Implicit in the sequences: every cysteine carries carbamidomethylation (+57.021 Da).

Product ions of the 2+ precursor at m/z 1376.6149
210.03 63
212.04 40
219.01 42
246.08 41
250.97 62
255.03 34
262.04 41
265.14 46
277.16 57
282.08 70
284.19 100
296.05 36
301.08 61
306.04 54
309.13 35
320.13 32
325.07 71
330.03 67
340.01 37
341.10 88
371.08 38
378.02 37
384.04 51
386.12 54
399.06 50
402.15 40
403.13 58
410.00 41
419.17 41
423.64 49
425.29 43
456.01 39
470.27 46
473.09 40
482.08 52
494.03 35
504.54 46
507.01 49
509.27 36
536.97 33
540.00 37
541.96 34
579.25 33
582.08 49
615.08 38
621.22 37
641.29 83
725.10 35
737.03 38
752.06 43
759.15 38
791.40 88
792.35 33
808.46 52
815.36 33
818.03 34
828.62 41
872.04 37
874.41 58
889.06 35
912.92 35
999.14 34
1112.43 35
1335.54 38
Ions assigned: y(5)+ at 641.29
First choice: WCYPLVLDSNIQDDQTYSYESR (confidence 60%)

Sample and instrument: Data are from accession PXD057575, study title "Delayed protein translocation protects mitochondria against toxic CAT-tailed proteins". In terms of species, the sample is from Saccharomyces cerevisiae. Sample conditions: material: cells; treatment: GFP-Trap pull-down of NS-mtGFP; medium: SLac-Ura with 0.5% galactose; time: 20 h growth; extract: on-bead tryptic digest. Digestion: trypsin. Acquired on impact II. The peak lists were processed by MaxQuant, which moves fragments of known charge to their 1+ m/z.